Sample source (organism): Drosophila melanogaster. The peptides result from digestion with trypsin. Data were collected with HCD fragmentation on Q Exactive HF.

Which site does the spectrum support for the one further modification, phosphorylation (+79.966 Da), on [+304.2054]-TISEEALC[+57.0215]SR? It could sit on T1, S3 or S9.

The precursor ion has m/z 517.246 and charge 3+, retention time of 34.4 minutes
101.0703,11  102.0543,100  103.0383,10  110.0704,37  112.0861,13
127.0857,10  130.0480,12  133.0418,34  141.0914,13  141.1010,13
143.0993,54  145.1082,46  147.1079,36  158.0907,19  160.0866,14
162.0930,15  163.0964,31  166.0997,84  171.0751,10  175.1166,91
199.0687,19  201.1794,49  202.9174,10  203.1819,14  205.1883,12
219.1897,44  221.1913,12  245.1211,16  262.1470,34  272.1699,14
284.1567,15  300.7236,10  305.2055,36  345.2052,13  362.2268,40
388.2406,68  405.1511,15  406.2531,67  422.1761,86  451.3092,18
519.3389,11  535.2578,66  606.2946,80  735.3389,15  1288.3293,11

It is on S3, making the peptide [+304.2054]-TIS[+79.9663]EEALC[+57.0215]SR. Take b1 at 406.2531 and b2 at 519.3389: this evidence fits S3 and not T1. y3 at 422.1761, y4 at 535.2578 and y5 at 606.2946 will fit S3 but will not fit S9.

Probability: 99%
What each peak is: 102.0543 E immonium, 112.0861 R-NH3 immonium, 133.0418 C(cam) immonium, 158.0907 y1-NH3, 175.1166 y1, 245.1211 y2-NH3, 262.1470 y2, 405.1511 y3-NH3, 406.2531 b1, 422.1761 y3, 519.3389 b2, 535.2578 y4, 606.2946 y5, 735.3389 y6